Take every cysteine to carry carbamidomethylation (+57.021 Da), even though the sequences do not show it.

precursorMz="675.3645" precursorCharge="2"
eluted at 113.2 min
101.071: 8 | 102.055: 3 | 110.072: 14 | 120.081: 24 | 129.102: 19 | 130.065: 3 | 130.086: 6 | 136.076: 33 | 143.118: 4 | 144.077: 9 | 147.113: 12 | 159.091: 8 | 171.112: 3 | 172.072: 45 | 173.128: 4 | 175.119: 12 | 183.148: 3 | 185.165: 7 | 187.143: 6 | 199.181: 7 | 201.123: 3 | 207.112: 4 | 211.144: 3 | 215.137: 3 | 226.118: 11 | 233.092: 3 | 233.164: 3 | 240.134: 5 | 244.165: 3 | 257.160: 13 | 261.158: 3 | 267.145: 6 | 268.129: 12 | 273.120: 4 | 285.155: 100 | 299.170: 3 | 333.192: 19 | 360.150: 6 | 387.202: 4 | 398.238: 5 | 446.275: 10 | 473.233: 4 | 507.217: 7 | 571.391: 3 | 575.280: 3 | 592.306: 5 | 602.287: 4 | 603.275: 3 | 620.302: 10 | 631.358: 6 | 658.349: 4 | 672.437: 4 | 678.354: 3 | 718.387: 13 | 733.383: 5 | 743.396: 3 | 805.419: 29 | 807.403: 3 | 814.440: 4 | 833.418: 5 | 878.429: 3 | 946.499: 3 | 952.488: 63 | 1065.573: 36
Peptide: NGLIFSSGQIWK
Match probability: 0.99
Modified residues: none
Elemental formula: C63H96N16O17
Calculated mass: 1348.7139 Da
Bonds covered: 9 of 11
Precursor neutral mass: 1348.714 Da
Order not fixed by the main ion series: N1-G2, G8-Q9
Ions assigned: [(147.113, "y1"), (333.192, "y2"), (446.275, "y3"), (631.358, "y5"), (718.387, "y6"), (805.419, "y7"), (952.488, "y8"), (1065.573, "y9"), (172.072, "b2"), (285.155, "b3"), (398.238, "b4"), (129.102, "y1-H2O"), (130.086, "y1-NH3"), (267.145, "b3-H2O"), (268.129, "b3-NH3"), (144.077, "a2"), (257.160, "a3"), (143.118, "internal GL-CO"), (171.112, "internal GL"), (233.164, "internal IF-CO"), (261.158, "internal IF"), (273.120, "internal SGQ"), (299.170, "internal GQI"), (360.150, "internal SSGQ"), (101.071, "Q immonium"), (120.081, "F immonium"), (159.091, "W immonium")]

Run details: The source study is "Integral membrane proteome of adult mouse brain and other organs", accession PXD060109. Organism: Mus musculus. Conditions of this sample: genotype: wild type; material: intestine; extract: integral membrane fraction (carbonate-extracted); time: adult. Cleaved with trypsin.